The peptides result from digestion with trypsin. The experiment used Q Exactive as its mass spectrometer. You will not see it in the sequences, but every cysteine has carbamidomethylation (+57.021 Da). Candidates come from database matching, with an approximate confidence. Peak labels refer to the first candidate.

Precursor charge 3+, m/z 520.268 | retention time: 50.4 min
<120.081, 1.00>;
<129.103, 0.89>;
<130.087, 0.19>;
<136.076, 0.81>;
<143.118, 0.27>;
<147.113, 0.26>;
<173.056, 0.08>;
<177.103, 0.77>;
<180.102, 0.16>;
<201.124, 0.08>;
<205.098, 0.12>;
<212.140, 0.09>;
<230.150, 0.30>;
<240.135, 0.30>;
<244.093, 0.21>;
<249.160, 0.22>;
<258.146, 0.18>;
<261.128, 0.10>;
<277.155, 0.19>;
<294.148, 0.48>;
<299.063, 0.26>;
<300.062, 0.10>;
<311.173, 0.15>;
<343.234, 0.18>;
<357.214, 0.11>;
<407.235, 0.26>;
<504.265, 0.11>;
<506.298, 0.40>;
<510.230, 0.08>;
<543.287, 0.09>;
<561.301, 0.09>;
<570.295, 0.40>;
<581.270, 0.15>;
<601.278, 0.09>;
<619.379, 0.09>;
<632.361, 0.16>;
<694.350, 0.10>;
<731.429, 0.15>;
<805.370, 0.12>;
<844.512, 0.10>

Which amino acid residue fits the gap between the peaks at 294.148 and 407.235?
The gap equals 113.087 and corresponds to leucine or isoleucine (L/I), which has a residue mass of 113.084.

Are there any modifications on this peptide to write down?
Yes, it is modified: oxidation on M12.

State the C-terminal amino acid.
That is lysine (K).

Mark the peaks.
| m/z | ion |
|---|---|
| 147.113 | y1+ |
| 294.148 | y2+ |
| 407.235 | y3+ |
| 570.295 | y4+ |
| 205.098 | b2+ |
| 561.301 | b5+ |
| 805.370 | b7+ |
| 129.103 | y1-H2O+ |
| 130.087 | y1-NH3+ |
| 230.150 | y2-CH4SO+ |
| 343.234 | y3-CH4SO+ |
| 506.298 | y4-CH4SO+ |
| 619.379 | y5-CH4SO+ |
| 177.103 | a2+ |
| 240.135 | internal-EK-H2O |
| 249.160 | internal-LY-CO |
| 258.146 | internal-EK |
| 261.128 | internal-LM(+15.99) |
| 277.155 | internal-LY |
| 357.214 | internal-EKV |
| 120.081 | immonium F |
| 136.076 | immonium Y |

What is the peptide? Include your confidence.
GFEKVEDALYLM(+15.99)K
How sure: near certain, 99%

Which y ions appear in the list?
y1, y2, y3 and y4.

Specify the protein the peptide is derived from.
NAD(P)-dependent alcohol dehydrogenase (adh, A0A0B7H1Q9, Treponema phagedenis), residues 326 to 338.